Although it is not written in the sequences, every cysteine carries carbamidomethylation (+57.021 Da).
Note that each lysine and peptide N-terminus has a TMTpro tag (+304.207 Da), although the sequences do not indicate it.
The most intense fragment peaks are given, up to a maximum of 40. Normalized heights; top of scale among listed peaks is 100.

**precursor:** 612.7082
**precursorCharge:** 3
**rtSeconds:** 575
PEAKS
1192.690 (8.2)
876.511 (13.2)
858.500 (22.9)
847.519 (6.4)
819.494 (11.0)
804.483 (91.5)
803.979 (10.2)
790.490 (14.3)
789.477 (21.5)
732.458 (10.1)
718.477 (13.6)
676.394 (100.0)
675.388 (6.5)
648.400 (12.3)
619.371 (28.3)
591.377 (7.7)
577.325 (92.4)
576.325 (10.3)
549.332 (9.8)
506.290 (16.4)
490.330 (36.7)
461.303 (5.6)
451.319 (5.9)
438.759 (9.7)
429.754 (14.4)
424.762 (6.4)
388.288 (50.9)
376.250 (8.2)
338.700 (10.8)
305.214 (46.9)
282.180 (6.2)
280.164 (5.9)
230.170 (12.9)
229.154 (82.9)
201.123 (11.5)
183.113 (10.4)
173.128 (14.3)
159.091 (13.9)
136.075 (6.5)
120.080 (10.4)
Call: GGSAVISLEGKPL
Reliability: confident, 99%
Modifications: only the fixed ones
Formula: C70[13C]14H144N16[15N]4O24
Calculated mass: 1835.1013 Da
Precursor error: +0.8 ppm
Share of listed intensity explained: 73%
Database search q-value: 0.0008
Source protein: Cofilin-1 (CFL1, P23528)
Protein's organism: Homo sapiens
Observed mass: 1835.103 Da
Labelled peaks: 676.39 b5, 577.33 b4, 804.48 b11(2+), 229.15 y2, 305.21 whole tag, 490.33 internal GK, 619.37 internal EGK, 858.50 b7-18, 789.48 b6, 506.29 b3, 173.13 internal IS-28, 718.48 y4, 876.51 b7, 648.40 a5, 201.12 internal IS, 183.11 internal IS-18, 732.46 internal LEGK, 549.33 a4, 847.52 y5

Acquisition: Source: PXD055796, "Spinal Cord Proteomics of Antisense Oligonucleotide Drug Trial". The sample analysed here came from Homo sapiens. The sample: run type: fraction series; material: spinal cord tissue; extract: high-pH reversed-phase peptide fraction; fraction: 05. Digestion was done with trypsin. The mass spectrometer used was Orbitrap Astral, with HCD as the fragmentation method.